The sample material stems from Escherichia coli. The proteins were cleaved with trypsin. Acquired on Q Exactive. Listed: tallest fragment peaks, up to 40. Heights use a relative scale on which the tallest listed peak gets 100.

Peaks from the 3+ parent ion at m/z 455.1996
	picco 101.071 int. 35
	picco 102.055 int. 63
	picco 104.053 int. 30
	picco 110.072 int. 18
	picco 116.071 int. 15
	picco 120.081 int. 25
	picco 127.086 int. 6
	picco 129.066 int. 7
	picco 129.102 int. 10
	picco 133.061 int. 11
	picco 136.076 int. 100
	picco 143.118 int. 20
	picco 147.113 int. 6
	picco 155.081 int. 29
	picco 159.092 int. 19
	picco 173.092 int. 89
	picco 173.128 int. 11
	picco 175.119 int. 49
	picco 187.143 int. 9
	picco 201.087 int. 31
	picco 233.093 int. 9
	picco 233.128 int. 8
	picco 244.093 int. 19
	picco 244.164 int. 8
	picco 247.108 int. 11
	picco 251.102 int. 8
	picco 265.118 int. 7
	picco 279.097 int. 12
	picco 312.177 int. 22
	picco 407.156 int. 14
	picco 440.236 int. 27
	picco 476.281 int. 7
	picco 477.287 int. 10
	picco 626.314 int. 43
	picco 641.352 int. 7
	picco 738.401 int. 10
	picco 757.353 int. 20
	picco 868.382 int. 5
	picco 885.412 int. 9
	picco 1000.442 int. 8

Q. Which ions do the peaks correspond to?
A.
ion	m/z
y1 +R	175.119
y2 +H	312.177
y3 +Q	440.236
y4 +W	626.314
y5 +M	757.353
y6 +Q	885.412
y7 +D	1000.442
b2 +AE	201.087
y6-NH3	868.382
a2	173.092
internal-DQ	244.093
internal-YD-CO	251.102
internal-YD	279.097
internal-YDQ	407.156
Q immonium	101.071
E immonium	102.055
M immonium	104.053
H immonium	110.072
Y immonium	136.076
W immonium	159.092

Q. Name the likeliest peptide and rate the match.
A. AEYDQMWQHR
Confidence: 99%
Next best: none

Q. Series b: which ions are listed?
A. b2.